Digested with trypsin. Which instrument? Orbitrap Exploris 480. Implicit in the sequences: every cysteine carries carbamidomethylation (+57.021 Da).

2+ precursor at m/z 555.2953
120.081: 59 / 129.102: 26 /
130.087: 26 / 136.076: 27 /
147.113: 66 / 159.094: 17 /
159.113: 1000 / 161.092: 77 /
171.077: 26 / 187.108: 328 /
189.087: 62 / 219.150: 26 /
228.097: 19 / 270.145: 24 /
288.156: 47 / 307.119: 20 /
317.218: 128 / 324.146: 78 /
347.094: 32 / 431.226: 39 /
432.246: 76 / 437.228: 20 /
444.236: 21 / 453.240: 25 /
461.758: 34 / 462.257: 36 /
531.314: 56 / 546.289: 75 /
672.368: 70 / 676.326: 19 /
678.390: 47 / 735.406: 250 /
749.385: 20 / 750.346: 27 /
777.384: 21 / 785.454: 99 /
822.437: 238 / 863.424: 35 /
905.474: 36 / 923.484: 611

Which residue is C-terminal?
K (lysine).

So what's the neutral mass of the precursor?
A neutral mass of 1108.576 Da follows from (m/z − 1.00728) × 2.

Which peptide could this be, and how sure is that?
SVTSGFVDGIK (99%)

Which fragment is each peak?
120.081 F immonium | 129.102 y1-H2O | 130.087 y1-NH3 | 147.113 y1 | 159.113 a2 | 161.092 int TS-CO | 171.077 int TS-H2O | 187.108 b2 | 189.087 int TS | 270.145 b3-H2O | 288.156 b3 | 317.218 y3 | 432.246 y4 | 453.240 y9-H2O 2+ | 531.314 y5 | 546.289 prec-H2O 2+ | 735.406 y7 | 822.437 y8 | 905.474 y9-H2O | 923.484 y9

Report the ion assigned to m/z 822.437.
m/z 822.437 is labelled y8, which refers to the last 8 residues (SGFVDGIK), charge 1+.

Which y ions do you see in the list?
y1, y3, y4, y5, y7, y8 and y9.